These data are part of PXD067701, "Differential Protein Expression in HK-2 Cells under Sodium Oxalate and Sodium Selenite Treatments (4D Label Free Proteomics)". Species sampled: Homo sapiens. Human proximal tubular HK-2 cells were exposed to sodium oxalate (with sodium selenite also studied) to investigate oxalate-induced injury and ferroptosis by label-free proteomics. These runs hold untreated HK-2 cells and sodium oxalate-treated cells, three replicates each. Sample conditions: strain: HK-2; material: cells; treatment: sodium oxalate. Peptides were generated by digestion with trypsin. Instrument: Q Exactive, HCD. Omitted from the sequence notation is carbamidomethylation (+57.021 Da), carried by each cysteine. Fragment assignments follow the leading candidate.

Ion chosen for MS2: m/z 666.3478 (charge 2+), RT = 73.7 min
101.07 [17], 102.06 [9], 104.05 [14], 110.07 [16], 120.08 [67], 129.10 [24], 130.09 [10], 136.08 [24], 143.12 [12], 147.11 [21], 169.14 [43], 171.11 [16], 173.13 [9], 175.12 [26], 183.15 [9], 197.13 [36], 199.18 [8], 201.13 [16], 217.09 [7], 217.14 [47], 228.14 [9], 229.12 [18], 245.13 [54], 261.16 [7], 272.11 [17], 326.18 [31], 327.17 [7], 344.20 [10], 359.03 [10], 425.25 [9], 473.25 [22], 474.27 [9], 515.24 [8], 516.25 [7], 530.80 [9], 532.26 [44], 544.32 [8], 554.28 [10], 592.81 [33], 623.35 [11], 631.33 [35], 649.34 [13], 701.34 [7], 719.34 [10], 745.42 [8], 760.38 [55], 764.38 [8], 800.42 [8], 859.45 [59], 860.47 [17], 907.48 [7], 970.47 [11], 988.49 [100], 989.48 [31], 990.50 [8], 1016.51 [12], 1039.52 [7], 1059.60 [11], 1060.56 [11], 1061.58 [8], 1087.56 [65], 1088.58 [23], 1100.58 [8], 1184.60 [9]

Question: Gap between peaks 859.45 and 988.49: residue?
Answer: The match is glutamate (E): gap 129.04, residue mass 129.04.

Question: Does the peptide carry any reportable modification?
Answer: None to report.

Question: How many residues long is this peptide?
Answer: The peptide is 11 residues long.

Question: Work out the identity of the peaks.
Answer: imm E at 102.06 | imm M at 104.05 | imm F at 120.08 | PV-CO internal at 169.14 | y(1) at 175.12 | PV internal at 197.13 | VE-CO internal at 201.13 | a(2) at 217.14 | VE internal at 229.12 | b(2) at 245.13 | PVE internal at 326.18 | b(3) at 344.20 | y(4)-NH3 at 515.24 | y(4) at 532.26 | y(10)++ at 592.81 | y(5) at 631.33 | y(6) at 760.38 | b(7) at 800.42 | y(7) at 859.45 | y(8)-H2O at 970.47 | y(8) at 988.49 | y(9) at 1087.56 | y(10) at 1184.60

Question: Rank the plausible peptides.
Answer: FPVEVEVPMER, 0.99

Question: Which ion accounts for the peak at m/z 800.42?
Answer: You are looking at b(7) at m/z 800.42, which corresponds to the first 7 residues (FPVEVEV), charge 1+.

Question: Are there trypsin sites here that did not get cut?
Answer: None were missed.